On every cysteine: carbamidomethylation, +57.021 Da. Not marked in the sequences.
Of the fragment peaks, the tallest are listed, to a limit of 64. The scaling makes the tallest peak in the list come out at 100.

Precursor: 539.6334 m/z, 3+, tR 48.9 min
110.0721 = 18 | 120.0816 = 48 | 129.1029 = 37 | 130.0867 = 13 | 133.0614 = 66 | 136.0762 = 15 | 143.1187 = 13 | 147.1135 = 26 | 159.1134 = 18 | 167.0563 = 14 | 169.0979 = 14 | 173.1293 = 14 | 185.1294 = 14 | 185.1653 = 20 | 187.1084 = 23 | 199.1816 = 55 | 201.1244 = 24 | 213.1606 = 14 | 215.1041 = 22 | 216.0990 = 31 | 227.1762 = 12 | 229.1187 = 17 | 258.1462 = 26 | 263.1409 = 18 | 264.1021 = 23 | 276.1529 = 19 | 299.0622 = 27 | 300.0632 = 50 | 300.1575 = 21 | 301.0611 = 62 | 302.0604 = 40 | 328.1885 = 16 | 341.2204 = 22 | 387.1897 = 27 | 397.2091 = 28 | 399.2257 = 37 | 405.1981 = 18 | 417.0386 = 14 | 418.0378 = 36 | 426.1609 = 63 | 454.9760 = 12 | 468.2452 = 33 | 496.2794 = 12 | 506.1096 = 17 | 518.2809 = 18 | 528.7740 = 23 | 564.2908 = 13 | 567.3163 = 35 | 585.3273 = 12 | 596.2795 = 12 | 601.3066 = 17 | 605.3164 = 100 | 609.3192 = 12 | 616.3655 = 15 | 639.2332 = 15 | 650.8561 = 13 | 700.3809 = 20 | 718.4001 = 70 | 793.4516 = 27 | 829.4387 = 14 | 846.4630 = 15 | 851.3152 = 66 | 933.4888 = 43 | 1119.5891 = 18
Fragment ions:
147.1135 y1 +K
276.1529 y2 +E
405.1981 y3 +E
518.2809 y4 +I
605.3164 y5 +S
718.4001 y6 +I
846.4630 y7 +Q
933.4888 y8 +S
1119.5891 y10 +SV
215.1041 b2 +VD
328.1885 b3 +L
399.2257 b4 +A
585.3273 b6 +VS
129.1029 y1-H2O
130.0867 y1-NH3
258.1462 y2-H2O
387.1897 y3-H2O
700.3809 y6-H2O
829.4387 y7-NH3
567.3163 b6-H2O
187.1084 a2
300.1575 internal DLA
Likeliest peptide: VDLAVSVSQISIEEK
How sure: almost certain, 99%
Other contenders: -
Monoisotopic mass: 1615.8669 Da
Precursor mass error: +7.1 ppm
Share of listed intensity explained: 37%
Bond coverage: 13 of 14
Species: Homo sapiens
Measured neutral mass: 1615.878 Da
Residues whose order the peaks leave open: V1-D2

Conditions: Sample species: Homo sapiens. Spectra were acquired by HCD fragmentation.